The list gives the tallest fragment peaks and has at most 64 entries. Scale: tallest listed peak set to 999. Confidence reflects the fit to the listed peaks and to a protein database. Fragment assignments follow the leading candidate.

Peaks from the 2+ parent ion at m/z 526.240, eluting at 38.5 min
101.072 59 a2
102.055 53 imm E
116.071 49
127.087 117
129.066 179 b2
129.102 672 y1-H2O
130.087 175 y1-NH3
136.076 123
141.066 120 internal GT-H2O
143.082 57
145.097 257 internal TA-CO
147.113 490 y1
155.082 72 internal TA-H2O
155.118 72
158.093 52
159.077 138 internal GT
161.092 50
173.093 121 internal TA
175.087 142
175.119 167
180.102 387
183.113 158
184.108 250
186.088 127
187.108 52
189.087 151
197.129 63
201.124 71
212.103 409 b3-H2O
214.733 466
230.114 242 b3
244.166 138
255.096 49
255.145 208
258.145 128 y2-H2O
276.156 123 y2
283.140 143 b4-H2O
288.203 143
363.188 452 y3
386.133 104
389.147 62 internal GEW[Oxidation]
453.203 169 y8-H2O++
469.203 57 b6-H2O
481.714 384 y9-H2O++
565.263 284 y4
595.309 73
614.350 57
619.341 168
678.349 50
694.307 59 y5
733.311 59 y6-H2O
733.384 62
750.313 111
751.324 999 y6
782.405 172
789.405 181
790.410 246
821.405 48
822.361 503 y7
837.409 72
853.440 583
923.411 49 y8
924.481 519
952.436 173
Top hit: AGTAGEW[Oxidation]SEK 90%
PTMs: oxidation on W7; Theoretical neutral mass: 1050.4618 Da; Bond coverage: 8 of 9; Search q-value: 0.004; Order not fixed by the main ion series: A1-G2

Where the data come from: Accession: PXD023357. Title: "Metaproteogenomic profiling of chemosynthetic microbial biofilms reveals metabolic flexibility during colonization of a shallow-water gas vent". Experimental condition: organism: microbial mat metagenome (Epsilon- and Gammaproteobacteria); material: filamentous microbial biofilm; setting: shallow-water marine gas vent, about 3 m depth; extract: total protein, Laemmli buffer and urea, in-gel trypsin digest; method: label-free nanoLC-MS/MS, C18, Q Exactive HF, data-dependent acquisition. Proteins were subjected to digestion with trypsin.